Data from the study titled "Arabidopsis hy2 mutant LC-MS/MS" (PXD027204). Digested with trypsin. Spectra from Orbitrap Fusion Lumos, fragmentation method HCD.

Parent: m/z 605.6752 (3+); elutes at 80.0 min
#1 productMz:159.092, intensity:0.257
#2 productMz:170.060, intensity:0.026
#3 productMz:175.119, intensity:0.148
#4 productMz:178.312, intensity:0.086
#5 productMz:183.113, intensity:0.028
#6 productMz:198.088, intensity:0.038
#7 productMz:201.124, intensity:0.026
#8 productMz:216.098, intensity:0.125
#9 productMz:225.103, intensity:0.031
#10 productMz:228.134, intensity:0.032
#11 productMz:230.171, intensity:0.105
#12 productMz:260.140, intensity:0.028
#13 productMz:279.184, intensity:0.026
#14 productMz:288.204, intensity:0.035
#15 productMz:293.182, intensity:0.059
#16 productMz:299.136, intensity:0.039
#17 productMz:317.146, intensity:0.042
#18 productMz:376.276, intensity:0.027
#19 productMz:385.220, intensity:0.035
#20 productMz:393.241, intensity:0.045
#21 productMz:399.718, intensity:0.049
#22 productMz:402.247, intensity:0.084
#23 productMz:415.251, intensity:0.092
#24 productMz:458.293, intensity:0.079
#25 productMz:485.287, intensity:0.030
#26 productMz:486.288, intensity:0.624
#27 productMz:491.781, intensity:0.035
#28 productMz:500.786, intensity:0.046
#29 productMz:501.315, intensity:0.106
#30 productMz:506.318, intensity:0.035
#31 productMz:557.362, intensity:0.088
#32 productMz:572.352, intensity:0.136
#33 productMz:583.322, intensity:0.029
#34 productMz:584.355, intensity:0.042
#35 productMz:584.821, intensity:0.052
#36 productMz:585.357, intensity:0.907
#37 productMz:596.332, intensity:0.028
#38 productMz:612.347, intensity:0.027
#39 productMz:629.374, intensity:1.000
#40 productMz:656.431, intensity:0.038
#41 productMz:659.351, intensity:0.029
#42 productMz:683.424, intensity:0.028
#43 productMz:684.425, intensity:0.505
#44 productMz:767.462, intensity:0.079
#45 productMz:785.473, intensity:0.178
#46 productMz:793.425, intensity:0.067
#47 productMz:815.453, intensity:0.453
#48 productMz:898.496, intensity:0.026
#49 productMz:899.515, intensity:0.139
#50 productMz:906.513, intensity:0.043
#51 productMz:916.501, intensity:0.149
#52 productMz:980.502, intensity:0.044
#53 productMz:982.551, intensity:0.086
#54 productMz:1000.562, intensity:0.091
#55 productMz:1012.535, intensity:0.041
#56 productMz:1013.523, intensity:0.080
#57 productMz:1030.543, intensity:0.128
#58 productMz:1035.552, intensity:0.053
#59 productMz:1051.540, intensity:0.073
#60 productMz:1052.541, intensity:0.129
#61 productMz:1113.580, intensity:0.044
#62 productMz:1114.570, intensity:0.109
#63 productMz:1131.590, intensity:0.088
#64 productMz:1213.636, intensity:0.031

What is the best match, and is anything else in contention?
[TMT6plex]-ANAVVTNTWGAVNLR
How sure: 99%

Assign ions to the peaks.
y1 +R (175.12), y2 +L (288.20), y3 +N (402.25), y4 +V (501.32), y5 +A (572.35), y6 +G (629.37), y7 +W (815.45), y8 +T (916.50), y9 +N (1030.54), y10 +T (1131.59), b2 +[TMT6plex]-AN (415.25), b3 +A (486.29), b4 +V (585.36), b5 +V (684.43), b6 +T (785.47), b7 +N (899.52), b8 +T (1000.56), y3-NH3 (385.22), y6-NH3 (612.35), y7-NH3²⁺ (399.72), y8-H2O (898.50), y9-H2O (1012.54), y9-NH3 (1013.52), y10-H2O (1113.58), y10-NH3 (1114.57), y11-NH3 (1213.64), b6-H2O (767.46), b8-H2O (982.55), a3 (458.29), a4 (557.36), a5 (656.43), int(VT-H2O) (183.11), int(TN-H2O) (198.09), int(VT) (201.12), int(TN) (216.10), int(NL) (228.13), int(TNT-H2O) (299.14), int(TNT) (317.15), imm W (159.09), whole tag (230.17)

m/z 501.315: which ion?
Ion y4 is the peak at m/z 501.315: the last 4 residues (VNLR), charge 1+.

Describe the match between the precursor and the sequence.
Against the calculated m/z of 605.6740, the error is +2.0 ppm.